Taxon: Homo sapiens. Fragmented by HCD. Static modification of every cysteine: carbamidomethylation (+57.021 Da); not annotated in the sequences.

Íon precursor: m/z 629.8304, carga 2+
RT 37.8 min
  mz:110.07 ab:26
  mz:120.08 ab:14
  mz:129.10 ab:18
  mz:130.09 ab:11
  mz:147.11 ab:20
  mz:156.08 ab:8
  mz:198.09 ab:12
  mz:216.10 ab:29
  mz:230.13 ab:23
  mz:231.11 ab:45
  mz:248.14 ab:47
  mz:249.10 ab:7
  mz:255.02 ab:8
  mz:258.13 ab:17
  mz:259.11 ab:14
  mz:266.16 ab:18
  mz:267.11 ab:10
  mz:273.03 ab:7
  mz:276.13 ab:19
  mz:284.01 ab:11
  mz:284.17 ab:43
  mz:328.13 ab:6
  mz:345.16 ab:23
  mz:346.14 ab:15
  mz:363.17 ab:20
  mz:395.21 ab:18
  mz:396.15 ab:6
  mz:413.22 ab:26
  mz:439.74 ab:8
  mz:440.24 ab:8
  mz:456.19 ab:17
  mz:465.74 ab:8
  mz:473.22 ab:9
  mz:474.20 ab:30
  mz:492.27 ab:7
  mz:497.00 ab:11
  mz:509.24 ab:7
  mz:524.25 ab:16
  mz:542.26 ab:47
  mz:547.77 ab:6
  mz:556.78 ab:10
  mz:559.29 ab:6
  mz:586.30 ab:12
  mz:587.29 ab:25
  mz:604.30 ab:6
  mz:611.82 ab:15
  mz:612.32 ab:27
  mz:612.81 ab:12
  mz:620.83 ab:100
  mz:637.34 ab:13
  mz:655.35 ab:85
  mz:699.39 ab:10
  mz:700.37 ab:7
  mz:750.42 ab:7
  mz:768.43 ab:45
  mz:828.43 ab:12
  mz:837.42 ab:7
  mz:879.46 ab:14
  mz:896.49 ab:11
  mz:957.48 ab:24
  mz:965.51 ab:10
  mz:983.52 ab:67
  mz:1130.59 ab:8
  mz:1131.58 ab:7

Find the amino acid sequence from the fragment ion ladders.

The precursor at m/z 629.8304 with charge 2+ has a neutral mass of 1257.646 Da.

Reading from the C-terminal end, the y series starts at water plus a proton (19.018):
y1 147.11: +128.09 = K
y2 284.17: +137.06 = H
y3 413.22: +129.05 = E
y4 542.26: +129.04 = E
y5 655.35: +113.09 = L/I
y6 768.43: +113.08 = L/I
y7 896.49: +128.06 = Q
y8 983.52: +87.03 = S
y9 1130.59: +147.07 = F
Remaining mass between the last y ion and MH+: 128.06 = Q

b ladder as read from the N-terminus, with a proton (1.007) as the base:
b2 276.13: +275.12 = a gap that could be F + Q, or K + M(+15.99)
b3 363.17: +87.04 = S

The peptide matched here is QFSQILEEHK; its mass is calculated as 1257.635 Da. Telling L from I takes more than these masses.

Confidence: confident
Peak assignments:
imm. H: 110.07
imm. F: 120.08
y1-H2O: 129.10
y1-NH3: 130.09
y1: 147.11
SQ-H2O internal: 198.09
SQ internal: 216.10
a2: 248.14
EH-H2O internal: 249.10
b2-H2O: 258.13
b2-NH3: 259.11
y2-H2O: 266.16
EH internal: 267.11
b2: 276.13
y2: 284.17
b3-H2O: 345.16
b3-NH3: 346.14
b3: 363.17
y3-H2O: 395.21
EEH internal: 396.15
y3: 413.22
y7-H2O²⁺: 439.74
y7-NH3²⁺: 440.24
b4-H2O: 473.22
b4-NH3: 474.20
y8²⁺: 492.27
LEEH internal: 509.24
y4-H2O: 524.25
y4: 542.26
b9-H2O²⁺: 547.77
b9²⁺: 556.78
b5-H2O: 586.30
b5-NH3: 587.29
parent-H2O²⁺: 620.83
y5-H2O: 637.34
y5: 655.35
b6-H2O: 699.39
b6-NH3: 700.37
y6-H2O: 750.42
y6: 768.43
b7-H2O: 828.43
y7-NH3: 879.46
y7: 896.49
b8-H2O: 957.48
y8-H2O: 965.51
y8: 983.52
y9: 1130.59